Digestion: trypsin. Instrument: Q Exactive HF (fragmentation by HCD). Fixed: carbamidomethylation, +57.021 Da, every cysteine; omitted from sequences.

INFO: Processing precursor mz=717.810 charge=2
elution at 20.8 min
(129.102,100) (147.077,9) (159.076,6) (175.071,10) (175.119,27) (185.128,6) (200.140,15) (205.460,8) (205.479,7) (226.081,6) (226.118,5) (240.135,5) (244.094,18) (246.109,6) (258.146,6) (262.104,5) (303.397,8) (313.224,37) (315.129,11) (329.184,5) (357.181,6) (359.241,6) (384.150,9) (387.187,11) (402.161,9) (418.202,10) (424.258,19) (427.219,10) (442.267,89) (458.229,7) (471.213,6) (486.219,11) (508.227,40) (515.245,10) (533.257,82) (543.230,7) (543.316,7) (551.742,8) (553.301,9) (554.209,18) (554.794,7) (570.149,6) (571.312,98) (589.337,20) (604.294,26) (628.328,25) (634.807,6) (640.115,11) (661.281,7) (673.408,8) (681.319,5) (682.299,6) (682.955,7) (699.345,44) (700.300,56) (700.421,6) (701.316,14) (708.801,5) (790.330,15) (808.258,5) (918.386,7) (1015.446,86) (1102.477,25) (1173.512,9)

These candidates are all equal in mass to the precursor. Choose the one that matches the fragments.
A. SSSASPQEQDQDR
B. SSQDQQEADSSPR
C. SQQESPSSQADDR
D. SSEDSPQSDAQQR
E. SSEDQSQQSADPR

Which one? A, SSSASPQEQDQDR. For the b and y ions, the match counts are 12 for A, 2 for B, 1 for C, 2 for D and 3 for E.

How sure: secure, 99%
Annotated peaks: {"147.077": "a2+", "175.071": "b2+", "175.119": "y1+", "244.094": "b3-H2O+", "246.109": "int(SSA)", "262.104": "b3+", "315.129": "b4-H2O+", "402.161": "b5-H2O+", "418.202": "y3+", "508.227": "y8++", "543.230": "y9-NH3++", "551.742": "y9++", "661.281": "y5+", "708.801": "precursor-H2O++", "790.330": "y6+", "918.386": "y7+", "1015.446": "y8+", "1102.477": "y9+", "1173.512": "y10+"}